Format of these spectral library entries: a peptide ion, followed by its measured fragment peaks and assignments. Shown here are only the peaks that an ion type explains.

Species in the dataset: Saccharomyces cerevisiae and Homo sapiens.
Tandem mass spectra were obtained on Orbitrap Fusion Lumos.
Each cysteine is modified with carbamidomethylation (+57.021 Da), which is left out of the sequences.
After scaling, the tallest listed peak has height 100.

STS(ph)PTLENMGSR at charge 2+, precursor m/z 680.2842
537.257; 100 [y10-H3PO4^2]
1004.483; 25 [y9]
693.298; 23 [y6]
806.382; 16 [y7]
564.257; 12 [y5]
502.745; 8 [y9^2]
907.430; 6 [y8]
189.087; 5 [b2]
319.172; 4 [y3]
450.213; 4 [y4]
1073.505; 3 [y10-H3PO4]
356.086; 3 [b3]
536.175; 2 [b5-H2O]
889.422; 2 [y8-H2O]
171.076; 2 [b2-H2O]
338.074; 2 [b3-H2O]
1171.484; 2 [y10]
445.215; 2 [y8-H2O^2]
175.119; 2 [y1]
161.092; 2 [a2]
258.108; 1 [b3-H3PO4]
675.284; 1 [y6-H2O]
Assignment confidence: confident

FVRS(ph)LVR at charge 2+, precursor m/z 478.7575
429.768; 100 [p-H3PO4^2]
175.118; 10 [y1]
120.080; 5 [F immonium]
684.417; 4 [b6-H3PO4]
456.292; 4 [y4-H3PO4]
219.148; 4 [a2]
585.351; 3 [b5-H3PO4]
274.186; 2 [y2]
387.270; 2 [y3]
782.392; 2 [b6]
472.265; 2 [b4-H3PO4]
158.092; 2 [y1-NH3]
405.221; 1 [y6^2]
247.143; 1 [b2]
403.245; 1 [b3]
Assignment confidence: confident

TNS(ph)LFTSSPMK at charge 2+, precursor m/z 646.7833
797.384; 100 [y7]
650.316; 69 [y6]
375.206; 38 [y3]
285.119; 28 [b3-H3PO4]
129.102; 26 [y1-H2O]
216.097; 26 [b2]
910.467; 24 [y8]
549.268; 24 [y5]
979.488; 23 [y9-H3PO4]
462.236; 19 [y4]
120.081; 19 [F immonium]
147.112; 18 [y1]
1077.461; 18 [y9]
398.203; 15 [b4-H3PO4]
490.248; 14 [y9-H3PO4^2]
547.268; 13 [y10-H3PO4^2]
1059.460; 8 [y9-H2O]
199.071; 8 [b2-NH3]
130.086; 5 [y1-NH3]
Assignment confidence: confident